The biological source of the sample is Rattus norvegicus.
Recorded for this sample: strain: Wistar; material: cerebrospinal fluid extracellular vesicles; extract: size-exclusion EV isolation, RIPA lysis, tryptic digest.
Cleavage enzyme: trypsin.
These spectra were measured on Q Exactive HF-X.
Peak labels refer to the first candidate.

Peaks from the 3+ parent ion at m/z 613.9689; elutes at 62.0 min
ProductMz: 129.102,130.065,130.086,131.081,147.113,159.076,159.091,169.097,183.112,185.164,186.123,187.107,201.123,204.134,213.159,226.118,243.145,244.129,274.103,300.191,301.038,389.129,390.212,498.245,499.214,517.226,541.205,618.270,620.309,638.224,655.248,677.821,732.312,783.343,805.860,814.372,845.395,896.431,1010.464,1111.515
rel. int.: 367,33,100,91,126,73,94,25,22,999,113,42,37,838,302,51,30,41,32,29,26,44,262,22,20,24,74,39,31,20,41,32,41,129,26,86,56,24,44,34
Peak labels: y1 +K (147.113), y2 +G (204.134), y3 +W (390.212), y4 +C[Trioxidation] (541.205), y5 +N (655.248), y6 +K (783.343), y7 +I (896.431), y8 +N (1010.464), y9 +T (1111.515), y10++ +K (620.309), y11++ +D (677.821), y14++ +SAD (814.372), b2 +VL (213.159), b3 +S (300.191), y1-H2O (129.102), y1-NH3 (130.086), y2-H2O (186.123), y2-NH3 (187.107), y5-NH3 (638.224), y14-NH3++ (805.860), a2 (185.164), int. SA-CO (131.081), int. SA (159.076), int. LS-H2O (183.112), int. LS (201.123), int. KN (243.145), int. DK (244.129), int. SAD (274.103), int. SADD (389.129), W immonium (159.091)
Candidate sequences:
1. VLSADDKTNIKNC[Trioxidation]WGK, probability 90%
Precursor neutral mass: 1838.885 Da